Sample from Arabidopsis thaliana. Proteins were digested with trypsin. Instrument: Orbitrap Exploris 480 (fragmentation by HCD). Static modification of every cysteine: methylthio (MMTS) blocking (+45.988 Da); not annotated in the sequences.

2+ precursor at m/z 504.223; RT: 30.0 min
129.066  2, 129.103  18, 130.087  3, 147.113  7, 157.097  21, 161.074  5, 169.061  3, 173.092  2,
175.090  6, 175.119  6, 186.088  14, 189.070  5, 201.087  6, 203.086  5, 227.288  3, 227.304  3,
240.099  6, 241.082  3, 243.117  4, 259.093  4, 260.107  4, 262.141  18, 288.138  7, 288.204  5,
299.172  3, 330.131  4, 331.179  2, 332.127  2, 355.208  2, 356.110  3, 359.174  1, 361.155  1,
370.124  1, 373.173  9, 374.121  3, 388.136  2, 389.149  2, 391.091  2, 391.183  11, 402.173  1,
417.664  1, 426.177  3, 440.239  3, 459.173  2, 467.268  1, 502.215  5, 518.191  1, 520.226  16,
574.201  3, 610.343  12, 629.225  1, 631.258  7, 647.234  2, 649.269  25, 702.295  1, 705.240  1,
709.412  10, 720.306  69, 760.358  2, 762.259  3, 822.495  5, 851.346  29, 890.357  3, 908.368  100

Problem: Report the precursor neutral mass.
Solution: M = (m/z − 1.00728) × 2 = 1006.431 Da.

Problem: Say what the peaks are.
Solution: 147.113 -> y1 | 262.141 -> y2 | 391.183 -> y3 | 520.226 -> y4 | 649.269 -> y5 | 720.306 -> y6 | 851.346 -> y7 | 426.177 -> y7^2 | 908.368 -> y8 | 157.097 -> b2 | 288.138 -> b3 | 359.174 -> b4 | 130.087 -> y1-NH3 | 373.173 -> y3-H2O | 502.215 -> y4-H2O | 631.258 -> y5-H2O | 702.295 -> y6-H2O | 417.664 -> y7-NH3^2 | 890.357 -> y8-H2O | 129.103 -> a2 | 331.179 -> a4 | 161.074 -> int GM-CO | 173.092 -> int AE-CO | 175.090 -> int MA-CO | 189.070 -> int GM | 201.087 -> int AE | 203.086 -> int MA | 241.082 -> int EE-H2O | 259.093 -> int EE | 260.107 -> int GMA | 330.131 -> int AEE | 332.127 -> int MAE | 356.110 -> int EED-H2O | 370.124 -> int EEE-H2O | 374.121 -> int EED | 388.136 -> int EEE | 389.149 -> int GMAE | 459.173 -> int AEEE

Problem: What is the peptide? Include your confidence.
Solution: VGMAEEEDK (confidence 99%)

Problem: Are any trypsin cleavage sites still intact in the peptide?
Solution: Zero missed sites.

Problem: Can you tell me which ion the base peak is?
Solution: Peak at m/z 908.368, assigned y8: the last 8 residues (GMAEEEDK), charge 1+.